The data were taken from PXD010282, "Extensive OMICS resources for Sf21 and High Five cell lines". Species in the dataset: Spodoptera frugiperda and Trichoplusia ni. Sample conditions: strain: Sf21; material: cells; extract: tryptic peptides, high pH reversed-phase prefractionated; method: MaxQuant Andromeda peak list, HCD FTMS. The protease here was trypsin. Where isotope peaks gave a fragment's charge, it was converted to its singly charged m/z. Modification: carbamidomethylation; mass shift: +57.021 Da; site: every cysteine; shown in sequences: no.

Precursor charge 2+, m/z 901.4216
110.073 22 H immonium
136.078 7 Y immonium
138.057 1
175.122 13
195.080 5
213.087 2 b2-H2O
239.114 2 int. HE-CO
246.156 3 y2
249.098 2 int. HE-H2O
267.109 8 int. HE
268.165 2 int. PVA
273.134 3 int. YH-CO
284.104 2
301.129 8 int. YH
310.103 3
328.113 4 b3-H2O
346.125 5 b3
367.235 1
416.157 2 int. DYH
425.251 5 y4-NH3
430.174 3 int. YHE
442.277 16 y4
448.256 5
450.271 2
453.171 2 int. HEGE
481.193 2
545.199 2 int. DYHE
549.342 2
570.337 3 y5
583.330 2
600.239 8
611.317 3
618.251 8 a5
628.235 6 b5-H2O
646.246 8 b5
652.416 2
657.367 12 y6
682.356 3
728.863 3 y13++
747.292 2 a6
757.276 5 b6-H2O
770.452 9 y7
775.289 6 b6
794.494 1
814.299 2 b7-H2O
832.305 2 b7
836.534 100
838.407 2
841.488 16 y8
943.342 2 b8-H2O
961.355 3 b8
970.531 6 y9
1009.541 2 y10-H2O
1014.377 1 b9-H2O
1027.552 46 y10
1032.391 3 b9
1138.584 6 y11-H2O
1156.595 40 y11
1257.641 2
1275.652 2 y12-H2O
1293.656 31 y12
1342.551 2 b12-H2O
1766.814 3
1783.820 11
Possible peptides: {"ETDYHEGEALSQPVAR": "99%"}
Molecular formula: C76H116N22O29
Monoisotopic mass: 1800.8279 Da
Intensity explained: 65%
Cleavages seen: 11 of 15
Species: Spodoptera frugiperda
Measured neutral mass: 1800.829 Da